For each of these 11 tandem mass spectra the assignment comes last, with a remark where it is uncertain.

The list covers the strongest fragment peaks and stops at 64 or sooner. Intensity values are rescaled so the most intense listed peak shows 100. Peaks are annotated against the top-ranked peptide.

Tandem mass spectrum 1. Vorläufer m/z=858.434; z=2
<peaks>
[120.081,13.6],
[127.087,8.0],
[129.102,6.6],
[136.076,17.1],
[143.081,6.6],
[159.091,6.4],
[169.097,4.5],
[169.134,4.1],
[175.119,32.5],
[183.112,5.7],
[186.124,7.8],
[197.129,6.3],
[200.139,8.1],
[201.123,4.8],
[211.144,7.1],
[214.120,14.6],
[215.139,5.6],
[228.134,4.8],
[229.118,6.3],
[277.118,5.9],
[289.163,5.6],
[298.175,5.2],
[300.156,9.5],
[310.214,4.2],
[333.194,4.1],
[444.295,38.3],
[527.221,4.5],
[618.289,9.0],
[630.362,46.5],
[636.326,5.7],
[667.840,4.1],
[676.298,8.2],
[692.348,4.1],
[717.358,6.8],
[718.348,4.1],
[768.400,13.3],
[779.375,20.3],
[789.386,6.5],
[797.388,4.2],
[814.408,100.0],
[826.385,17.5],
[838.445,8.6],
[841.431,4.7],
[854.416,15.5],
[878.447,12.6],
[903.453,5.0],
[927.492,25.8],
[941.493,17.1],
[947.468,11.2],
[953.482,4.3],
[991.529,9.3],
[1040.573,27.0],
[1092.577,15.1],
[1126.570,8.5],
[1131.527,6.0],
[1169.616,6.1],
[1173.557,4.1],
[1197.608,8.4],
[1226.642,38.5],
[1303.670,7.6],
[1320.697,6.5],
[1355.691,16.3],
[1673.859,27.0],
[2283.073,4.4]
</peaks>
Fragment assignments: 175.12: y1+ +R | 717.36: y6+ | 814.41: y7+ +P | 927.49: y8+ +I | 1040.57: y9+ +L | 1169.62: y10+ +E | 1226.64: y11+ +G | 1355.69: y12+ +E | 143.08: b2+ +AA | 214.12: b3+ +A | 676.30: b7+ | 789.39: b8+ +L | 797.39: y7-NH3+ | 186.12: a3+ | 300.16: internal GEL | 120.08: immonium F
Possible sequences:
1. AAAFEGELIPAS(fo)QIDR (0.85)
2. anything else (0.15)
Mods: formylation on S12; Bond coverage: 10 of 15; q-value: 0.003

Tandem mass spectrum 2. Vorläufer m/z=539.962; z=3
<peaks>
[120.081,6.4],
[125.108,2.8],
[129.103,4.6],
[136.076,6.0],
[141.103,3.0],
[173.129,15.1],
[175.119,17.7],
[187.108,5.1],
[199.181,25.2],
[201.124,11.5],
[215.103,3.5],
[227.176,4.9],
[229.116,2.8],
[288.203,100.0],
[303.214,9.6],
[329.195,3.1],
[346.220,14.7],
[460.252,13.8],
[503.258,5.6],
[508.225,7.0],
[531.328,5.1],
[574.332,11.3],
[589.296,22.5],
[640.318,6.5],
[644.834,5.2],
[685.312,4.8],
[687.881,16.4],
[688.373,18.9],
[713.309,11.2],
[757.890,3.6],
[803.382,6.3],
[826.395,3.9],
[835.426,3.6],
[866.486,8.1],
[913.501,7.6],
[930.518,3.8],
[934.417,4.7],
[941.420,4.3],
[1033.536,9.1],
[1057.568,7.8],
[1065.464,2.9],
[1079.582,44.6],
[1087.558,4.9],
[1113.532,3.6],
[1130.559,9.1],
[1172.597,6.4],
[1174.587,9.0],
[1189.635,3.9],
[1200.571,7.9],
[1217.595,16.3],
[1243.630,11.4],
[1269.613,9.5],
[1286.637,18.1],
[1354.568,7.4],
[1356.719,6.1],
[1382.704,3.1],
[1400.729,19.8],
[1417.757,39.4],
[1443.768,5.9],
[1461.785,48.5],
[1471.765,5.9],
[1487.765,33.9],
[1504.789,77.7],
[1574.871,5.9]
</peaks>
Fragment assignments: 175.12: y1+ +R | 288.20: y2+ +I | 460.25: y4+ +GD | 589.30: y5+ +E | 835.43: y7+ +FV | 1033.54: y9+ +PT | 1189.64: y10+ +R | 1417.76: y12+ +GK(carb) | 1504.79: y13+ +S | 201.12: b2+ +LS | 930.52: b8+ | 1443.77: b13+ | 1400.73: y12-NH3+ | 1487.77: y13-NH3+ | 173.13: a2+ | 120.08: immonium F
Possible sequences:
1. LSGK(carb)RPTFVEGDIR (0.50)
2. (carb)-LSGKRPTFVEGDIR (0.20)
3. anything else (0.30)
Same sequence; the site is what is uncertain.

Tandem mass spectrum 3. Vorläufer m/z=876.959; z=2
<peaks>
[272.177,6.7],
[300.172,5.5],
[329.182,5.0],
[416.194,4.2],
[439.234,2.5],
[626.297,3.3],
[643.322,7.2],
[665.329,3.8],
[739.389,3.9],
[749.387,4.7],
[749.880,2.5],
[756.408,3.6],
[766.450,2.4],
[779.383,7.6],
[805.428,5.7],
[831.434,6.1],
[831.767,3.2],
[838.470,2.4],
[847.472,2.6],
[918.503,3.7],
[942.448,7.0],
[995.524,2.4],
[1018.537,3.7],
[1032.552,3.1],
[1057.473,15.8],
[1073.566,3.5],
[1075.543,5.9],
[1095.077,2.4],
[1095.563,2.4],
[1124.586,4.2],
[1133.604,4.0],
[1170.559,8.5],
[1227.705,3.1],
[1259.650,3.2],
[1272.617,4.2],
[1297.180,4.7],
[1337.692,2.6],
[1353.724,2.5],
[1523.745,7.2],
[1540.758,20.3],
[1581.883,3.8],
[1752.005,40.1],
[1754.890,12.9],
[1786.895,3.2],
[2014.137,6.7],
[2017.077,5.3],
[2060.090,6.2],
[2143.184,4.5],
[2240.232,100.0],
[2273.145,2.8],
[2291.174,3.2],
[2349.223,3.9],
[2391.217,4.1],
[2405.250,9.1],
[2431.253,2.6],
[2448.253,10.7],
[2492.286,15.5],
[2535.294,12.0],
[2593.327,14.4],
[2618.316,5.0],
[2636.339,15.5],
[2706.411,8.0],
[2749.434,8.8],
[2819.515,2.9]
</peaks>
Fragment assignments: 805.43: y7+ | 918.50: y8+ +L | 1133.60: y10+ +SQ | 1337.69: y12+ +GF
Possible sequences:
1. TSINGFSQLGLVEMTR (0.50)
2. anything else (0.50)

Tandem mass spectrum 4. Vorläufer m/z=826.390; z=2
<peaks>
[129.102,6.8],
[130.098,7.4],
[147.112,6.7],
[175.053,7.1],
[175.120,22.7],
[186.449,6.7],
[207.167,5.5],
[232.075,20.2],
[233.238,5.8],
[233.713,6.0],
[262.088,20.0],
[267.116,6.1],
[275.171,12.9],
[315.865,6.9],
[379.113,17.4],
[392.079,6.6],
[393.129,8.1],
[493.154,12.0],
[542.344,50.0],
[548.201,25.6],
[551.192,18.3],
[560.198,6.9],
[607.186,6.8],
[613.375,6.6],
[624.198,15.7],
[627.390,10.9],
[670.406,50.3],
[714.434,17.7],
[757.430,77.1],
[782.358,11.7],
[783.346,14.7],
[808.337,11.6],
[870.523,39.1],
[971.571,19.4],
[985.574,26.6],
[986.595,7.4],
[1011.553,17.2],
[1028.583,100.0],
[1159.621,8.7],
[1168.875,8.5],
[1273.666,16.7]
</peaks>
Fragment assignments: 175.12: y1+ +R | 542.34: y4+ +PK(carb)V | 613.38: y5+ +A | 670.41: y6+ +G | 757.43: y7+ +S | 870.52: y8+ +L | 971.57: y9+ +T | 1028.58: y10+ +G | 1159.62: y11+ +M | 1273.67: y12+ +N | 232.08: b2+ +AC(cam) | 379.11: b3+ +M(ox) | 493.15: b4+ +N | 624.20: b5+ +M | 1011.55: y10-NH3+ | 782.36: y14-NH3++ | 560.20: b5-CH4SO+ | 262.09: internal M(ox)N | 393.13: internal M(ox)NM
Possible sequences:
1. AC(cam)M(ox)NMGTLSGAPK(carb)VR (0.90)
Mods: carbamidomethylation on C2, oxidation on M3 and carbamylation on K13; Bond coverage: 11 of 14; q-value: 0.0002

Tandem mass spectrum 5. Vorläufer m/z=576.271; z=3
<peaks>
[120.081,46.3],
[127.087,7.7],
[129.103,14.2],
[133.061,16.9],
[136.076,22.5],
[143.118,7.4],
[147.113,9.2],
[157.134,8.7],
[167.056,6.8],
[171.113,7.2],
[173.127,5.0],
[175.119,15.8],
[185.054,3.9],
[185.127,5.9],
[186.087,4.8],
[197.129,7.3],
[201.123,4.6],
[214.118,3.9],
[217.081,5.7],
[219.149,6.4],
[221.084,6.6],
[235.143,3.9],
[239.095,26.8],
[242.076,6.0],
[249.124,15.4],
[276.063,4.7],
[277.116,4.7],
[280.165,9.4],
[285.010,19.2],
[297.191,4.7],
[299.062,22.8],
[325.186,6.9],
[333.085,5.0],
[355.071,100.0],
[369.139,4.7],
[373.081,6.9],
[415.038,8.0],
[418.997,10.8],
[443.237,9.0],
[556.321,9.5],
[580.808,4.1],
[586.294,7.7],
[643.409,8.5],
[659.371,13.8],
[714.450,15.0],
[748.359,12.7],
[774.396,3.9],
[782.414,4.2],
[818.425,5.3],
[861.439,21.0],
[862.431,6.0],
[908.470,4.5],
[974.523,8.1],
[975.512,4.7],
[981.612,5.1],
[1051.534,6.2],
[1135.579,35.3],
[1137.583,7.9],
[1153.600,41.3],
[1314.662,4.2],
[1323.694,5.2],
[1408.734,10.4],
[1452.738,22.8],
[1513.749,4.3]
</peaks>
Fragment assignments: 175.12: y1+ +R | 774.40: y5+ | 861.44: y6+ +S | 974.52: y7+ +L | 580.81: y9++ +SV | 1323.69: y10+ +Y | 276.06: b2+ +DC(cam) | 333.09: b3+ +G | 136.08: immonium Y
Possible sequences:
1. DC(cam)GAYSVLSHYQK(carb)R (0.40)
2. anything else (0.60)

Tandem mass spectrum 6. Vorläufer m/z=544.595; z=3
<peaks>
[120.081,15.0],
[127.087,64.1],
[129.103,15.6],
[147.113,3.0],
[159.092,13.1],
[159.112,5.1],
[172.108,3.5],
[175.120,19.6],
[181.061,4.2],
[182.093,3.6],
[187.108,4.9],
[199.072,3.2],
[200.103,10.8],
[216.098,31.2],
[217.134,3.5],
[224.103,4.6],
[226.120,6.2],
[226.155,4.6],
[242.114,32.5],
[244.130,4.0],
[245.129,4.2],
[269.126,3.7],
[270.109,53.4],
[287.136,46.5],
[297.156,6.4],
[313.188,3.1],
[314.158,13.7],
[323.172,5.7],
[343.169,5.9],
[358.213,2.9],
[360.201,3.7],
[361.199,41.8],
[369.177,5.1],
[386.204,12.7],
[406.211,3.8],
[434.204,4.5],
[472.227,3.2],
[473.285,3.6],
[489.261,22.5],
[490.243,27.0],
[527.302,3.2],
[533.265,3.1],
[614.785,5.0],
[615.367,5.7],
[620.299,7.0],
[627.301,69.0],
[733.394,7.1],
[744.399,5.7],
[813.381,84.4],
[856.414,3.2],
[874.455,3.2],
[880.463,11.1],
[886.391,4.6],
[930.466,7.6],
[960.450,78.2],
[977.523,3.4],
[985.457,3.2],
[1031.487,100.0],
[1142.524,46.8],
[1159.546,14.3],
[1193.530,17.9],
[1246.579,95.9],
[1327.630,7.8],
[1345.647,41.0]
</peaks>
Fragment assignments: 175.12: y1+ +R | 361.20: y2+ +W | 490.24: y3+ +E | 627.30: y4+ +H | 813.38: y5+ +W | 960.45: y6+ +F | 1031.49: y7+ +A | 1159.55: y8+ +Q | 1246.58: y9+ +S | 1345.65: y10+ +V | 287.14: b2+ +DK(carb) | 386.20: b3+ +V | 472.23: y3-H2O+ | 614.79: y9-H2O++ | 1327.63: y10-H2O+ | 269.13: b2-H2O+ | 270.11: b2-NH3+ | 369.18: b3-NH3+ | 358.21: a3+ | 159.11: internal VS-CO | 172.11: internal QA-CO | 187.11: internal VS | 200.10: internal QA | 216.10: internal SQ | 434.20: internal SQAF | 120.08: immonium F | 159.09: immonium W
Possible sequences:
1. DK(carb)VSQAFWHEWR (0.85)
2. anything else (0.15)
Mods: carbamylation on K2; Bond coverage: 10 of 11

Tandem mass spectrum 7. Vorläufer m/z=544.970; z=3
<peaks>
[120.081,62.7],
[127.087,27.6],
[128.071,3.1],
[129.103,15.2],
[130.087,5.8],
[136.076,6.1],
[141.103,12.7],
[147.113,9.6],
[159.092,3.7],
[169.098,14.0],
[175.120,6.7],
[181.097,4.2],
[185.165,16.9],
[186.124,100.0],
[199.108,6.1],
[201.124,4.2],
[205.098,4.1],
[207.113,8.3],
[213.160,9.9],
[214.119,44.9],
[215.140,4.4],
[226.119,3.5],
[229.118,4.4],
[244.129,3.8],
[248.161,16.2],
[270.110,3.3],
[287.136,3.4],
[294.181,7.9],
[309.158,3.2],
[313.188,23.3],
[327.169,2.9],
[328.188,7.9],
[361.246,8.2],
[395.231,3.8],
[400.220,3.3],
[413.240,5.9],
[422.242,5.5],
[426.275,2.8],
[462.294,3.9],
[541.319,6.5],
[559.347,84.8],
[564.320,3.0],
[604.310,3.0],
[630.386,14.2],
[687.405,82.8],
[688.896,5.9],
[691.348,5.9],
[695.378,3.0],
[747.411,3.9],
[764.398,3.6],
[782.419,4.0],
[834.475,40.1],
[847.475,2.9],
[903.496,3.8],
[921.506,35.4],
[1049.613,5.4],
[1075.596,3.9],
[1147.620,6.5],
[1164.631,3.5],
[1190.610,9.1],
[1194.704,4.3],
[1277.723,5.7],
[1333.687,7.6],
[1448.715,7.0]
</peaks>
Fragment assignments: 147.11: y1+ +K | 248.16: y2+ +T | 361.25: y3+ +I | 462.29: y4+ +T | 559.35: y5+ +P | 630.39: y6+ +A | 687.41: y7+ +G | 834.48: y8+ +F | 921.51: y9+ +S | 214.12: b2+ +NV | 313.19: b3+ +V | 426.28: b4+ +L | 400.22: b7++ +DK(carb)S | 129.10: y1-H2O+ | 130.09: y1-NH3+ | 903.50: y9-H2O+ | 1190.61: y11-NH3+ | 695.38: b6-NH3+ | 186.12: a2+ | 141.10: internal AP-CO | 169.10: internal AP | 181.10: internal PT-H2O | 185.17: internal VL-CO | 199.11: internal PT | 201.12: internal LD-CO | 205.10: internal FG | 213.16: internal VL | 215.14: internal TI | 226.12: internal GAP | 229.12: internal LD | 287.14: internal DK(carb) | 327.17: internal GAPT | 328.19: internal VLD | 413.24: internal PTIT | 120.08: immonium F
Possible sequences:
1. NVVLDK(carb)SFGAPTITK (0.90)
Mods: carbamylation on K6; Bond coverage: 12 of 14; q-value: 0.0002

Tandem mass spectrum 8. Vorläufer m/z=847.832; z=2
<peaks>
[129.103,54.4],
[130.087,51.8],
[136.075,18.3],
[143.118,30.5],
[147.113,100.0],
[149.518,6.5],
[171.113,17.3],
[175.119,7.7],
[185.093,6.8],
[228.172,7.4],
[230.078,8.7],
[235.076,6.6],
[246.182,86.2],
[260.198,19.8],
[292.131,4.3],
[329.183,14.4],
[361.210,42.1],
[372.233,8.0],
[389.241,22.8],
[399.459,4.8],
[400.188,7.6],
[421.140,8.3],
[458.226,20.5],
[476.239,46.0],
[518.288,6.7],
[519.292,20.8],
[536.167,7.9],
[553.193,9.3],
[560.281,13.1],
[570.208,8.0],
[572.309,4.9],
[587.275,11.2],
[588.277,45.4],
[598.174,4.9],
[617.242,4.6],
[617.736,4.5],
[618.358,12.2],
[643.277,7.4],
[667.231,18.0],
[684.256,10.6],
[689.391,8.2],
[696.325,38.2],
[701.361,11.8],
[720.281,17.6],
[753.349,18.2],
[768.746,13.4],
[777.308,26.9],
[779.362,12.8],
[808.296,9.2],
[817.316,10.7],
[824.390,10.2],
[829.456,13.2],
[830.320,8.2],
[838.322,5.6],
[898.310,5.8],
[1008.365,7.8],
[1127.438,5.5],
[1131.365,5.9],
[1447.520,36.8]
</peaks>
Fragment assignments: 147.11: y1+ +K | 246.18: y2+ +V | 361.21: y3+ +D | 476.24: y4+ +D | 696.33: y6+ +GY | 171.11: b2+ +GL | 400.19: b4+ +ND | 553.19: b5+ +E(al) | 667.23: b6+ +N | 898.31: b8+ +C(cam)A | 129.10: y1-H2O+ | 130.09: y1-NH3+ | 228.17: y2-H2O+ | 458.23: y4-H2O+ | 779.36: y7-H2O+ | 536.17: b5-NH3+ | 143.12: a2+ | 230.08: internal ND | 136.08: immonium Y
Possible sequences:
1. GLNDENC(cam)ATGYDDVK and an aluminium ion in place of three protons (+23.958 Da), position not fixed by the fragments (0.90)

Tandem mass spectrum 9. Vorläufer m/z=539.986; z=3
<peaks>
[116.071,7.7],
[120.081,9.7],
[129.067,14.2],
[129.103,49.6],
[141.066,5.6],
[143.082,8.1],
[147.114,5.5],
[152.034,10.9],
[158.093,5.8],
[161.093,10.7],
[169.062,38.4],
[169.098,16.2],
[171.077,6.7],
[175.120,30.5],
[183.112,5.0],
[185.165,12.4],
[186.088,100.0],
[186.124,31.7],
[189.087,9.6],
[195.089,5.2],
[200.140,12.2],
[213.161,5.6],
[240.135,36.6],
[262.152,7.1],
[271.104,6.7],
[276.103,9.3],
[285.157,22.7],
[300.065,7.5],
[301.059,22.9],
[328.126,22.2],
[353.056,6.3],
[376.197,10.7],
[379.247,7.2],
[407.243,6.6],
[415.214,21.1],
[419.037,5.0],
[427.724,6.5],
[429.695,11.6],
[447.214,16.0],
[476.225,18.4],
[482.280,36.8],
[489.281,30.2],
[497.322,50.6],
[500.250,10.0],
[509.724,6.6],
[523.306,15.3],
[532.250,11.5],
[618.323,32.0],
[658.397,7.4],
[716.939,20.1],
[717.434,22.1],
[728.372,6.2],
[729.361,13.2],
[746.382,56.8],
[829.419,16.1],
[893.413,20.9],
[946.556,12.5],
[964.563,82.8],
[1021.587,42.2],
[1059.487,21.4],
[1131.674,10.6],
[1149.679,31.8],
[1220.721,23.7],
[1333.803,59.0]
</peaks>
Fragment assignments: 147.11: y1+ +K | 482.28: y4+ +PHT | 964.56: y9+ | 1149.68: y10+ +K(cam) | 1220.72: y11+ +A | 1333.80: y12+ +L | 716.94: y13++ +V | 186.09: b2+ +GQ | 285.16: b3+ +V | 129.10: y1-H2O+ | 116.07: y2-NH3++ | 946.56: y9-H2O+ | 1131.67: y10-H2O+ | 658.40: y12-H2O++ | 169.06: b2-NH3+ | 158.09: a2+
Possible sequences:
1. GQVLAK(cam)PGSIKPHTK (0.60)
2. GQVLAKPGSIK(cam)PHTK (0.10)
3. anything else (0.30)
Same sequence; the site is what is uncertain.

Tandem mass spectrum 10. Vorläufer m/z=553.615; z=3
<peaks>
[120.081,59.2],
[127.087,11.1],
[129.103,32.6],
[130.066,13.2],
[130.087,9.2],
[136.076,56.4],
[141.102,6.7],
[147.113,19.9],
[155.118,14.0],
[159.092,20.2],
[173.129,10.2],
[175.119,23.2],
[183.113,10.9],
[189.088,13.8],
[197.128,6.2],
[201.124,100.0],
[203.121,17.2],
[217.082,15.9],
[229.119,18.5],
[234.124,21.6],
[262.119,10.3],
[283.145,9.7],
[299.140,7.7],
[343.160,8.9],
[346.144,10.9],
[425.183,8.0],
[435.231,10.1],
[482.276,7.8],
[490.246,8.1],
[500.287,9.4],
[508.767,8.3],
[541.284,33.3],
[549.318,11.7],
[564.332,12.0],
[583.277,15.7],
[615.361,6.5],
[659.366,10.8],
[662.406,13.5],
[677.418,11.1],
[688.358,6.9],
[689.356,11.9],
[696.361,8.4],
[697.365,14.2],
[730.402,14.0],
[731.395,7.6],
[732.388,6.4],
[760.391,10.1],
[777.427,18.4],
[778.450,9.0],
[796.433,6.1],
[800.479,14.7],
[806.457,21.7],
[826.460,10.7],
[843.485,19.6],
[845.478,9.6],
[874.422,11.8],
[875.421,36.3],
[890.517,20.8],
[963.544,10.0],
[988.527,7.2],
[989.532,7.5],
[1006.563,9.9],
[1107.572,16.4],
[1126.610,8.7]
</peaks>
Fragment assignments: -
Possible sequences: unassigned

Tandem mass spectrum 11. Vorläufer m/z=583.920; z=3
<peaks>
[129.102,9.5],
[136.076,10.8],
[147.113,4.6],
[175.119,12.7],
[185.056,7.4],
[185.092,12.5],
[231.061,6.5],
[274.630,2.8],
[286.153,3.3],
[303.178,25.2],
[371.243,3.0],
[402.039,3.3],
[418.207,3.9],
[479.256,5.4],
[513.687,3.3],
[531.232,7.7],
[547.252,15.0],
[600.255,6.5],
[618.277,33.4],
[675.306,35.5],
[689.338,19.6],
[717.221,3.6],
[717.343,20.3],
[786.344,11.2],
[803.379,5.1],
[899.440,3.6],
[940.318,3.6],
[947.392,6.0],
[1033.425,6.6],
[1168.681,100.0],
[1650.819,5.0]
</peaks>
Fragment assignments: 175.12: y1+ +R | 303.18: y2+ +Q | 418.21: y3+ +D | 547.25: y4+ +E | 675.31: y6+ +GA | 803.38: y7+ +Q | 1033.43: y9+ +N(deam)D | 531.23: b5+ | 618.28: b6+ +S | 717.34: b7+ +V | 947.39: b9+ +N(deam)D | 286.15: y2-NH3+ | 786.34: y7-NH3+ | 600.26: b6-H2O+ | 689.34: a7+ | 231.06: internal N(deam)D
Possible sequences:
1. MRGGESVN(deam)DQGAEDQR (0.90)
Mods: deamidation on N8; Bond coverage: 9 of 15

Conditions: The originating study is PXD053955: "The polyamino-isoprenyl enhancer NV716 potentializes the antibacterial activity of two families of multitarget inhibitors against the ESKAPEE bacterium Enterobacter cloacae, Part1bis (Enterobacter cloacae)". Organism: Enterobacter cloacae. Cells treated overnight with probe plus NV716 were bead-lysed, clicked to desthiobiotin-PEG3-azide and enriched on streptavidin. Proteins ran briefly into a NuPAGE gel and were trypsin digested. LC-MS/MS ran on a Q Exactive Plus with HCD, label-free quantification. The protease here was trypsin. Run on Q Exactive Plus. These are deconvoluted peaks, so an ion of higher charge, the precursor included, can appear at its 1+ m/z.